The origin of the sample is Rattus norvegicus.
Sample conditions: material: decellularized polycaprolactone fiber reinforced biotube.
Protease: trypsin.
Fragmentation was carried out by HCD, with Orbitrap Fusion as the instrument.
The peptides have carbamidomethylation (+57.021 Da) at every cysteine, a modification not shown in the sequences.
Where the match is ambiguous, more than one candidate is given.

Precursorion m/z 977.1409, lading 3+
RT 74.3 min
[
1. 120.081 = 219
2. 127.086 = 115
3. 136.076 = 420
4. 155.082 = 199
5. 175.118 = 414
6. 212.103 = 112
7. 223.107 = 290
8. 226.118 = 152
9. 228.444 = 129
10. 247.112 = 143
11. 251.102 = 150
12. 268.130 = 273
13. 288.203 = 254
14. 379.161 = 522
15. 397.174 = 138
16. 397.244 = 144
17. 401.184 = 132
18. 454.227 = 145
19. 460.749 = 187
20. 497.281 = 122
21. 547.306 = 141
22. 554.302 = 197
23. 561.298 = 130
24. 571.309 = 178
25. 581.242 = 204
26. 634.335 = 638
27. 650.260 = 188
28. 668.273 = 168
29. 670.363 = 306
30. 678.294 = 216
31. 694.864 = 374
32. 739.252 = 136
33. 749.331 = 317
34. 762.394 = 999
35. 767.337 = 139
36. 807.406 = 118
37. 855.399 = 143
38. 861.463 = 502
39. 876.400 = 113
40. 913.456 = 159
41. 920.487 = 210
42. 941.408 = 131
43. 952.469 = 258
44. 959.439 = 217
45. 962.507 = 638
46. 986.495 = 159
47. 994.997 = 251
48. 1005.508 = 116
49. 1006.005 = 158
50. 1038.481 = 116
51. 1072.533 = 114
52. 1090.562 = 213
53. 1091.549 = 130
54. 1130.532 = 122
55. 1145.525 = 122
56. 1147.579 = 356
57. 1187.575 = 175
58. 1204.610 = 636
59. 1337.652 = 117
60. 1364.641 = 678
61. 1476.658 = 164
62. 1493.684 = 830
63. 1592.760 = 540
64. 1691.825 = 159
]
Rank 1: SYQMASVSSPSLVVECGGQTVQSCVIR
Certainty: high, 90%
Lower-ranked matches: none
PTMs: only the fixed ones; Calculated monoisotopic mass: 2928.3780 Da; Precursor error: +7.8 ppm; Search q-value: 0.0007; From protein: Dysferlin (Dysf, A0A0G2K7B6); Protein positions: 1379-1405; Organism: Rattus norvegicus; Order taken from the database: S1-Y2, M4-A5, P10-L12, C24-V25
Annotation:
[
1. 120.081 = 219 = n/a
2. 127.086 = 115 = n/a
3. 136.076 = 420 = imm Y
4. 155.082 = 199 = n/a
5. 175.118 = 414 = y1
6. 212.103 = 112 = n/a
7. 223.107 = 290 = a2
8. 226.118 = 152 = n/a
9. 228.444 = 129 = n/a
10. 247.112 = 143 = n/a
11. 251.102 = 150 = b2
12. 268.130 = 273 = n/a
13. 288.203 = 254 = y2
14. 379.161 = 522 = b3
15. 397.174 = 138 = n/a
16. 397.244 = 144 = int(PSLV)
17. 401.184 = 132 = n/a
18. 454.227 = 145 = n/a
19. 460.749 = 187 = n/a
20. 497.281 = 122 = n/a
21. 547.306 = 141 = y4
22. 554.302 = 197 = n/a
23. 561.298 = 130 = n/a
24. 571.309 = 178 = n/a
25. 581.242 = 204 = b5
26. 634.335 = 638 = y5
27. 650.260 = 188 = b6-H2O
28. 668.273 = 168 = b6
29. 670.363 = 306 = n/a
30. 678.294 = 216 = n/a
31. 694.864 = 374 = n/a
32. 739.252 = 136 = n/a
33. 749.331 = 317 = b7-H2O
34. 762.394 = 999 = y6
35. 767.337 = 139 = b7
36. 807.406 = 118 = n/a
37. 855.399 = 143 = n/a
38. 861.463 = 502 = y7
39. 876.400 = 113 = n/a
40. 913.456 = 159 = n/a
41. 920.487 = 210 = n/a
42. 941.408 = 131 = b9
43. 952.469 = 258 = n/a
44. 959.439 = 217 = n/a
45. 962.507 = 638 = y8
46. 986.495 = 159 = y18-NH3²⁺
47. 994.997 = 251 = y18²⁺
48. 1005.508 = 116 = n/a
49. 1006.005 = 158 = n/a
50. 1038.481 = 116 = n/a
51. 1072.533 = 114 = n/a
52. 1090.562 = 213 = y9
53. 1091.549 = 130 = n/a
54. 1130.532 = 122 = n/a
55. 1145.525 = 122 = n/a
56. 1147.579 = 356 = y10
57. 1187.575 = 175 = y11-NH3
58. 1204.610 = 636 = y11
59. 1337.652 = 117 = b13
60. 1364.641 = 678 = y12
61. 1476.658 = 164 = y13-NH3
62. 1493.684 = 830 = y13
63. 1592.760 = 540 = y14
64. 1691.825 = 159 = y15
]